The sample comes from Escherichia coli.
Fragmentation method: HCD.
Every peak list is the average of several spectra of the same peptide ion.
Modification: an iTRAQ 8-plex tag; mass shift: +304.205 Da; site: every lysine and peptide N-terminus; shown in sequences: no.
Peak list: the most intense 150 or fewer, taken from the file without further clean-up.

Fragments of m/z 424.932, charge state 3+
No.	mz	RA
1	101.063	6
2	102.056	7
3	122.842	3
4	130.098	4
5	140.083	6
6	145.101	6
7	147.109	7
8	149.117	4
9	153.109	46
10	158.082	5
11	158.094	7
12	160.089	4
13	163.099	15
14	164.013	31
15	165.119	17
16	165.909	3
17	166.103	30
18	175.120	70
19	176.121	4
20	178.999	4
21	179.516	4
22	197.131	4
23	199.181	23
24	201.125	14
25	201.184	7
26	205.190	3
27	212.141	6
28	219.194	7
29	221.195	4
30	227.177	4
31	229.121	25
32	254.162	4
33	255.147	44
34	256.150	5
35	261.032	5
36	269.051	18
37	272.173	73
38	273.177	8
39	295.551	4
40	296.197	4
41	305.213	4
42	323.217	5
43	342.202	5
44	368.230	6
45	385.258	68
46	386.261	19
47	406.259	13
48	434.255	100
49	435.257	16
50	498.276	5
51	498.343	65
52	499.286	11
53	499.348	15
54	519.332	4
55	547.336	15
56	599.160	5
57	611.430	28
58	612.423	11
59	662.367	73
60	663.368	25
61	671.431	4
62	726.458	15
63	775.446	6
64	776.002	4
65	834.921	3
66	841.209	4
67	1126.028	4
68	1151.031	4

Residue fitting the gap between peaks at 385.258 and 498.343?
Gap 113.085: leucine or isoleucine (L/I), residue mass 113.084.

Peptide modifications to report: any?
No modifications to list.

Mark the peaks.
102.056 E immonium, 158.094 y1-NH3+, 175.120 y1+, 176.121 y1+ 13C, 199.181 int. LI-CO, 201.125 int. LD-CO, 227.177 int. LI, 229.121 int. LD, 254.162 y2-H2O+, 255.147 y2-NH3+, 256.150 y2-NH3+ 13C, 272.173 y2+, 273.177 y2+ 13C, 305.213 cleaved tag, 342.202 int. LDL, 368.230 y3-NH3+, 385.258 y3+, 386.261 y3+ 13C, 406.259 a1+, 434.255 b1+, 435.257 b1+ 13C, 498.343 y4+, 499.348 y4+ 13C, 519.332 a2+, 547.336 b2+, 611.430 y5+, 662.367 b3+, 663.368 b3+ 13C, 726.458 y6+, 775.446 b4+

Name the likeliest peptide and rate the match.
  ELDLIIPR (confidence 99%)